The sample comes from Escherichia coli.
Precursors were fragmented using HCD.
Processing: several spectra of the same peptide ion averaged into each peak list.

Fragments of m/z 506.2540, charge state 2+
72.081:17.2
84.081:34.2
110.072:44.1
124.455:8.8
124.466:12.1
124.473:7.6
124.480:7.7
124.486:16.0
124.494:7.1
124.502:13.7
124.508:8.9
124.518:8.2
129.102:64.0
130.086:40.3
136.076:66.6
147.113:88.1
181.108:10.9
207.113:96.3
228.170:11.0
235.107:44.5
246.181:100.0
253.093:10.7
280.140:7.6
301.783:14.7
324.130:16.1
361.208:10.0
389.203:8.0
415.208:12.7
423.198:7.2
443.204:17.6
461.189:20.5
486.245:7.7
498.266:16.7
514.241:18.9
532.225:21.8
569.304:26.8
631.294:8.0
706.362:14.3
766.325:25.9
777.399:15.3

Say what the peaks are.
* 147.113 = y1 +K
* 246.181 = y2 +V
* 361.208 = y3 +D
* 498.266 = y4 +H
* 569.304 = y5 +A
* 706.362 = y6 +H
* 777.399 = y7 +A
* 389.203 = y7^2
* 235.107 = b2 +AY
* 443.204 = b4 +AH
* 514.241 = b5 +A
* 766.325 = b7 +HD
* 129.102 = y1-H2O
* 130.086 = y1-NH3
* 228.170 = y2-H2O
* 207.113 = a2
* 415.208 = a4
* 486.245 = a5
* 253.093 = int HD
* 280.140 = int AHA
* 324.130 = int AHD
* 423.198 = int AHDV
* 461.189 = int HAHD
* 72.081 = immonium V
* 84.081 = immonium K-NH3
* 110.072 = immonium H
* 136.076 = immonium Y

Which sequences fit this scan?
AYAHAHDVK
P(correct): 99%